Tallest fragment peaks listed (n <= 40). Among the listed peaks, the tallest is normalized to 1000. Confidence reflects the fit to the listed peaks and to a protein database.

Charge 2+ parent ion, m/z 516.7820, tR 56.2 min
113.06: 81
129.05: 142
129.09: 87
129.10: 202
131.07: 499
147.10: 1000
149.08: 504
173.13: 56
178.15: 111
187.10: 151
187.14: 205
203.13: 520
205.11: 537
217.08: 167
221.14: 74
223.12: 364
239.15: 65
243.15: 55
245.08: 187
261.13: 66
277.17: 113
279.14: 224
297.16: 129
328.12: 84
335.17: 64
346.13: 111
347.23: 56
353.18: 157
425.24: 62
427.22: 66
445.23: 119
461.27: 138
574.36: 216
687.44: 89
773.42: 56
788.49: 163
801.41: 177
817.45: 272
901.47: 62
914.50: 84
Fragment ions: 574.36: y5; 245.08: b2; 217.08: a2; 788.49: y7; 461.27: y4; 346.13: b3; 687.44: y6; 328.12: b3-H2O; 901.47: b8; 347.23: y3
Match: DETLINKSL (confidence 99%)
Chemical formula: C44H77N11O17
Monoisotopic mass: 1031.5499 Da
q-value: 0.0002
Source protein: G2/mitotic-specific cyclin-B3 (CCNB3, Q8WWL7)
Protein's organism: Homo sapiens
Measured neutral mass: 1031.549 Da
Residues the ladder does not order: D1-E2, K7-S8

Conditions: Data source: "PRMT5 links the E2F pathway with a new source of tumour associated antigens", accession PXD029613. Sample source (organism): Homo sapiens. Experimental condition: strain: HCT116; material: colon cancer cells. The experiment did not involve protease digestion of the sample. Acquired on Orbitrap Fusion Lumos.